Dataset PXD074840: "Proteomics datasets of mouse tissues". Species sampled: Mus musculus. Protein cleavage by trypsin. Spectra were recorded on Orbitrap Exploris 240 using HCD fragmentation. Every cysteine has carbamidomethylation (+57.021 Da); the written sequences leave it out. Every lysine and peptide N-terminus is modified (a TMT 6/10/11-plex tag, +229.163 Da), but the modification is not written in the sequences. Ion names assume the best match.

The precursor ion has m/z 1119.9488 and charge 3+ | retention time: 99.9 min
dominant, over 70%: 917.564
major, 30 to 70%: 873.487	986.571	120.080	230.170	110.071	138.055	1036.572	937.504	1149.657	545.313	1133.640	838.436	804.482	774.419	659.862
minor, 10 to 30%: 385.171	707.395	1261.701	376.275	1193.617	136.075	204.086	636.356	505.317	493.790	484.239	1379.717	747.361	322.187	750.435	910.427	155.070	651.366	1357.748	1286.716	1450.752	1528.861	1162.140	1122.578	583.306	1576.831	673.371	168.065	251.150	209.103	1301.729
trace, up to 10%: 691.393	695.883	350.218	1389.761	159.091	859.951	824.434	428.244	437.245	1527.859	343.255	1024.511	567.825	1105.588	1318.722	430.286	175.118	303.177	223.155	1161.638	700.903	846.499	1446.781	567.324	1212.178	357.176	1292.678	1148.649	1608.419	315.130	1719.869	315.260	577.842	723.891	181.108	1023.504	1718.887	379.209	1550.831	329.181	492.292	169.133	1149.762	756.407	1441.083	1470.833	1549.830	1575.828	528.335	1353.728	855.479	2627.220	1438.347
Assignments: y1 = 376.275 | y2 = 505.317 | y3 = 636.356 | y4 = 707.395 | y5 = 838.436 | y6 = 937.504 | y7 = 1036.572 | y8 = 1149.657 | y9 = 1286.716 | y10 = 1357.748 | y11 = 1470.833 | y12 = 1527.859 | b1 = 343.255 | b2 = 430.286 | b3 = 545.313 | b4 = 673.371 | b5 = 774.419 | b6 = 873.487 | b7 = 986.571 | b8 = 1133.640 | b9 = 1261.701 | b10 = 1318.722 | b11 = 1389.761 | b12 = 1446.781 | b13 = 1575.828 | b21 2+ = 1161.638 | b5-H2O = 756.407 | b6-H2O = 855.479 | a1 = 315.260 | AH-CO internal = 181.108 | AH internal = 209.103 | HL-CO internal = 223.155 | HL internal = 251.150 | GAGE internal = 315.130 | IAH internal = 322.187 | QTV internal = 329.181 | HLV internal = 350.218 | GIAH internal = 379.209 | H immonium = 110.071 | F immonium = 120.080 | tag ion = 230.170 | b21 2+ isotope = 1162.140 | y12 isotope = 1528.861
Peptide candidates:
  LSDQTVLFQGAGEAALGIAHLVVMAMEK (almost certain)
Modifications: only the fixed ones | Precursor mass error: +0.1 ppm | Share of listed intensity explained: 55% | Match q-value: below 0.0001 | Order taken from the database: A14-L16